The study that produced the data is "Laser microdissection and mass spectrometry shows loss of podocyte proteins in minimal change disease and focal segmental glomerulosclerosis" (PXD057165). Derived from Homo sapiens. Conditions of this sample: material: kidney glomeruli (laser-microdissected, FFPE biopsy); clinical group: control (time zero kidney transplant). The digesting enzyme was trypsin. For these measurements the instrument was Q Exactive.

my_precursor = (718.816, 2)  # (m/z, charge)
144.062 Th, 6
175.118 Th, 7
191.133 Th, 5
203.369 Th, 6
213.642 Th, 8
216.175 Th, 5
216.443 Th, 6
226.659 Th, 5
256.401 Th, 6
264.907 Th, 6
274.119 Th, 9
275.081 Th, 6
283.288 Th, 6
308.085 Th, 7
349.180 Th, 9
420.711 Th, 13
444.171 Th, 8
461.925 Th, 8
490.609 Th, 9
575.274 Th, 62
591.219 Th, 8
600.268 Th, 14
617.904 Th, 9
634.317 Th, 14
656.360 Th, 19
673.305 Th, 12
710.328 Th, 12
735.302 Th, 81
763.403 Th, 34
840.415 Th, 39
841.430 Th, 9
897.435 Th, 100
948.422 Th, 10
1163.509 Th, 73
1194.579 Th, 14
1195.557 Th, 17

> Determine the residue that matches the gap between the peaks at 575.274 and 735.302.
That is a gap of 160.028, so it matches cysteine (C) with carbamidomethylation (residue mass 160.031).

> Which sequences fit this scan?
LC[Carbamidomethyl]NTNVC[Carbamidomethyl]PESSR
Estimated confidence: almost certain, 99%

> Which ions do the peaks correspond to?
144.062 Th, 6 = ?
175.118 Th, 7 = y1
191.133 Th, 5 = ?
203.369 Th, 6 = ?
213.642 Th, 8 = ?
216.175 Th, 5 = ?
216.443 Th, 6 = ?
226.659 Th, 5 = ?
256.401 Th, 6 = ?
264.907 Th, 6 = ?
274.119 Th, 9 = b2
275.081 Th, 6 = ?
283.288 Th, 6 = ?
308.085 Th, 7 = ?
349.180 Th, 9 = y3
420.711 Th, 13 = ?
444.171 Th, 8 = ?
461.925 Th, 8 = ?
490.609 Th, 9 = ?
575.274 Th, 62 = y5
591.219 Th, 8 = ?
600.268 Th, 14 = ?
617.904 Th, 9 = ?
634.317 Th, 14 = ?
656.360 Th, 19 = ?
673.305 Th, 12 = ?
710.328 Th, 12 = ?
735.302 Th, 81 = y6
763.403 Th, 34 = ?
840.415 Th, 39 = ?
841.430 Th, 9 = ?
897.435 Th, 100 = ?
948.422 Th, 10 = y8
1163.509 Th, 73 = y10
1194.579 Th, 14 = ?
1195.557 Th, 17 = ?